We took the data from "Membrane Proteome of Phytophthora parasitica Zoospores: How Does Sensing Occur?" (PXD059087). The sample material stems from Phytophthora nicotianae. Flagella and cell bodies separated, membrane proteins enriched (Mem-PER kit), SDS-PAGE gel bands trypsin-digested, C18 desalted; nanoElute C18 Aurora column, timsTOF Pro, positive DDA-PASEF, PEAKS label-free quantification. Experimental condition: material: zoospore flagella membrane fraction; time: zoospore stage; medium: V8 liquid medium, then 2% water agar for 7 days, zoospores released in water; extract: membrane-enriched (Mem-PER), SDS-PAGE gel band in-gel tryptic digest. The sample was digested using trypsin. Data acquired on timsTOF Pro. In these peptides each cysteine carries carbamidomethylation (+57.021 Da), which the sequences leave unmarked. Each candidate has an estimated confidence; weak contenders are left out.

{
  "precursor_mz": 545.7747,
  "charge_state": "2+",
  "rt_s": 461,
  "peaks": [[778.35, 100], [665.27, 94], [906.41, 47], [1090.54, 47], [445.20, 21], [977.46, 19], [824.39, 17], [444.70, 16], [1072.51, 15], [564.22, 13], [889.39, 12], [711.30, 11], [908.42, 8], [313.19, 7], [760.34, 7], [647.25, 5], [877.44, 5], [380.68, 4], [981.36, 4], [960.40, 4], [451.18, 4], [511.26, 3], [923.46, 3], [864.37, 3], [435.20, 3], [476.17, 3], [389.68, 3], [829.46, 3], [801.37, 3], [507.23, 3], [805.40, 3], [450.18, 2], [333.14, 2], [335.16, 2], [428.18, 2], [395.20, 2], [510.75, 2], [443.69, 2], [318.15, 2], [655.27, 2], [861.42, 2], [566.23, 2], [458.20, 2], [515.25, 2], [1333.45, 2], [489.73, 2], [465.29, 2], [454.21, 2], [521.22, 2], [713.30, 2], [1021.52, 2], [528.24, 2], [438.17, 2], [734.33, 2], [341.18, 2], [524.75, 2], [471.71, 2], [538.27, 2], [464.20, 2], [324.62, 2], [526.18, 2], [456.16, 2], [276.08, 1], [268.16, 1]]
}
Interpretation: LAQITNDCR
Estimated confidence: almost certain, 99%
Elemental formula: C43H75N15O16S | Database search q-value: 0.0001 | Neutral mass: 1089.535 Da | Residues the ladder does not order: D7-R9
Ion assignments: y6 (778.35); y5 (665.27); y7 (906.41); precursor (1090.54); y7-NH3²⁺ (445.20); y8 (977.46); y7-H2O²⁺ (444.70); y4 (564.22); y7-NH3 (889.39); b3 (313.19); y6-H2O (760.34); y5-H2O (647.25); y6-H2O²⁺ (380.68); y6²⁺ (389.68); y3 (450.18); y5²⁺ (333.14); y5-NH3²⁺ (324.62)